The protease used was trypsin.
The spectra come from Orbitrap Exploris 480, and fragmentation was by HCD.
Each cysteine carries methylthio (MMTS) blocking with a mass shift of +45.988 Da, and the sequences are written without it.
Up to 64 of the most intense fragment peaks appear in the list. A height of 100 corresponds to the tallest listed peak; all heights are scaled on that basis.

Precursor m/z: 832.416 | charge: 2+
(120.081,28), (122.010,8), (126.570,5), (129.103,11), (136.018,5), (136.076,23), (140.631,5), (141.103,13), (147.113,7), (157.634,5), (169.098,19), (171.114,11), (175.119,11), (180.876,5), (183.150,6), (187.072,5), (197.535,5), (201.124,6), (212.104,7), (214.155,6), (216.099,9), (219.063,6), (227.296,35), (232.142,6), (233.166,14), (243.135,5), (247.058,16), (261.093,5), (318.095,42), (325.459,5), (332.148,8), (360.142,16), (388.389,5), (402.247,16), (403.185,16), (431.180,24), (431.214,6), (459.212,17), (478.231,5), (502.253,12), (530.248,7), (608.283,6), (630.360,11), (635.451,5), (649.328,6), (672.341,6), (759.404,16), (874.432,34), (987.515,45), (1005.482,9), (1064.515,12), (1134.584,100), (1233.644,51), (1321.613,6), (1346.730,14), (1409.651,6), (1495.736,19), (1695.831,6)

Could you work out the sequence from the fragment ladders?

Since the precursor at m/z 832.416 has charge 2+, its neutral mass is 1662.817 Da.

Reading the y ions from the C-terminus, with water plus a proton (19.018) as the start:
y1 175.119: +156.101 = R
y2 232.142: +57.023 = G
y4 402.247: +170.105 = a gap (could be A + V, or G + L/I, in either order)
y6 630.360: +228.113 = a gap (could be D + L/I, or E + V, or M + P, in either order)
y7 759.404: +129.044 = E
y8 874.432: +115.028 = D
y9 987.515: +113.083 = L/I
y10 1134.584: +147.069 = F
y11 1233.644: +99.060 = V
y12 1346.730: +113.086 = L/I
y13 1495.736: +149.006 = C(+45.99)
Interval from the last y ion to the full peptide (MH+): 168.09 = a gap (could be A + P, in either order)

Starting from a proton (1.007), the b series reads from the N-terminus:
b2 169.098: +168.091 = a gap (could be A + P, in either order)
b3 318.095: +148.997 = C(+45.99)
b4 431.180: +113.085 = L/I
b5 530.248: +99.068 = V

Partial sequence: <gap 168.091>CLVFLDE<gap 228.113><gap 170.105>GR. L is written for L/I.

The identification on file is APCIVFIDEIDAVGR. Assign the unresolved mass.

168.091: AP, 168.090 by calculation
228.113: ID, 228.111 by calculation
170.105: AV, 170.106 by calculation
Total: 1662.811 Da calculated, 1662.817 Da from the precursor.

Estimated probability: 99%
Interpreted peaks:
- imm F, 120.081
- a(2), 141.103
- b(2), 169.098
- int(AV), 171.114
- y(1), 175.119
- int(DA), 187.072
- int(PC-CO), 219.063
- y(2), 232.142
- int(EI), 243.135
- int(PC), 247.058
- b(3), 318.095
- int(PCI), 360.142
- y(4), 402.247
- a(4), 403.185
- b(4), 431.180
- int(PCIV), 459.212
- a(5), 502.253
- b(5), 530.248
- y(6), 630.360
- y(7), 759.404
- y(8), 874.432
- y(9), 987.515
- y(10), 1134.584
- y(11), 1233.644
- y(12), 1346.730
- y(13), 1495.736